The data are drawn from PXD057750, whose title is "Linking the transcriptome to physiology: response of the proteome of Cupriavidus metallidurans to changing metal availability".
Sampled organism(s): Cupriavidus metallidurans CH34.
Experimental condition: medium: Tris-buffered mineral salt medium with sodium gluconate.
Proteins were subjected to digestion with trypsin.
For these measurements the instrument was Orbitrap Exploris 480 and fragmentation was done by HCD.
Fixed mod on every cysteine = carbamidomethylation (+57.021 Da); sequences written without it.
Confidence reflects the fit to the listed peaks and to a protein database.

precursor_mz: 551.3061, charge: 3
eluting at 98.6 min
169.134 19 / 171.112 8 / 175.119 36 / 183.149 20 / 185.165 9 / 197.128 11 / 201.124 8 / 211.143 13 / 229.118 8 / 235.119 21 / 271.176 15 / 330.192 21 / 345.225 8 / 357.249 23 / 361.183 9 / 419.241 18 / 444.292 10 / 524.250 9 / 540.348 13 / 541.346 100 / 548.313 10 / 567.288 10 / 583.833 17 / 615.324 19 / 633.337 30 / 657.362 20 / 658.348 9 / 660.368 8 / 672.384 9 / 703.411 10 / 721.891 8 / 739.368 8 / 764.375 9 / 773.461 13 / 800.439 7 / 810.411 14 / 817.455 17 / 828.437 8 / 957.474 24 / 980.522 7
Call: KLGAGIYNYMPVGLR
Reliability: 0.99
Mods: none
Calculated monoisotopic mass: 1650.8916 Da
Bond coverage: 8 of 14
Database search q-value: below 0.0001
Protein match: Proline--tRNA ligase (proS, Q1LIQ4)
Protein positions: 34-48
Precursor neutral mass: 1650.896 Da
Residues the ladder does not order: K1-I6, G13-L14
What each peak is:
175.119  y1
271.176  y5++
345.225  y3
444.292  y4
540.348  b6
541.346  y5
672.384  y6
703.411  b7
817.455  b8
980.522  b9